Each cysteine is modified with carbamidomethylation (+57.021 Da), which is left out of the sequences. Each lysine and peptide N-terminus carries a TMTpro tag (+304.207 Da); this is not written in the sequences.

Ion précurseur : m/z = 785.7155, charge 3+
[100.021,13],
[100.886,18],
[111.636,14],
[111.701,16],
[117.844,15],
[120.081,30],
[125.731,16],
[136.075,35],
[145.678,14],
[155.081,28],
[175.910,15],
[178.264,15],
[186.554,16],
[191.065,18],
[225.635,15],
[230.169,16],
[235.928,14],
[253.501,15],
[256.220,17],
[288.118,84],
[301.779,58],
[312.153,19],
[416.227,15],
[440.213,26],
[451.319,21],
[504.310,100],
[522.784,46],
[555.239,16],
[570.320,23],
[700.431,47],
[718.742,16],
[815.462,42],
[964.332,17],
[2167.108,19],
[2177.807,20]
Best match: AGAPVDQTISALSEYMEPGD
How sure: 0.90
Could also be: -
Mods: only the fixed ones
Chemical formula: C95[13C]7H160N22[15N]2O37S
Bond coverage: 5 of 19
Cleavage: one end was not made by the enzyme
Order not shown by the fragments: A1-A3, P4-V5, Q7-E17, G19-D20
Ions assigned: 136.08 is Y immonium | 191.07 is y2 | 288.12 is y3 | 312.15 is int. PVD | 440.21 is int. PVDQ | 504.31 is b3 | 700.43 is b5 | 815.46 is b6

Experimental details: The sample was taken from Arabidopsis thaliana. Sample conditions: material: seedlings; medium: MS solid medium. The proteins had been digested by trypsin. Fragmentation was carried out by HCD, with Q Exactive HF as the instrument.